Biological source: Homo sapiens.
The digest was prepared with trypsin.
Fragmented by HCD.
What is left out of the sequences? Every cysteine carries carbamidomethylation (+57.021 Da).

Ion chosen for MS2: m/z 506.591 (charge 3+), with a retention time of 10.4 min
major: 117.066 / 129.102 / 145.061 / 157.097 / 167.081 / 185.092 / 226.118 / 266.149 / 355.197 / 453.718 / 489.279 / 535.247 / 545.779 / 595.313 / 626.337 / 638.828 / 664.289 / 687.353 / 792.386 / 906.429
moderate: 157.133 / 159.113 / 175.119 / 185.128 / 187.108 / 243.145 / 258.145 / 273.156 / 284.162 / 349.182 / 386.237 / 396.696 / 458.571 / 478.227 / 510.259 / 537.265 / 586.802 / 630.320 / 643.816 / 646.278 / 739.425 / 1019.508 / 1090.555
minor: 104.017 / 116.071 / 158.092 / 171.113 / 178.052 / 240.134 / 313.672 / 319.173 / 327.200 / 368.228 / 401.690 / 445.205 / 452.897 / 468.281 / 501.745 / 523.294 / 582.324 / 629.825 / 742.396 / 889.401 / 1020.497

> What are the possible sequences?
GSPSVAINKEGESSR
P(correct): 99%

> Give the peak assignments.
117.066  a2
145.061  b2
157.097  int(SP-CO)
157.133  int(AI-CO)
158.092  y1-NH3
159.113  int(SV-CO)
167.081  int(SP-H2O)
171.113  int(VA)
175.119  y1
185.092  int(SP)
185.128  int(AI)
187.108  int(SV)
240.134  int(KE-H2O)
243.145  int(NK)
258.145  int(KE)
266.149  int(PSV-H2O)
284.162  int(PSV)
349.182  y3
355.197  int(PSVA)
396.696  y7++
445.205  y8-NH3++
453.718  y8++
458.571  y13+++
468.281  int(PSVAI)
478.227  y4
501.745  y9-NH3++
510.259  y9++
535.247  y5
537.265  y10-NH3++
545.779  y10++
582.324  int(PSVAIN)
586.802  y11-NH3++
595.313  y11++
629.825  y12-H2O++
630.320  y12-NH3++
638.828  y12++
646.278  y6-H2O
664.289  y6
687.353  y13++
792.386  y7
889.401  y8-NH3
906.429  y8
1019.508  y9
1090.555  y10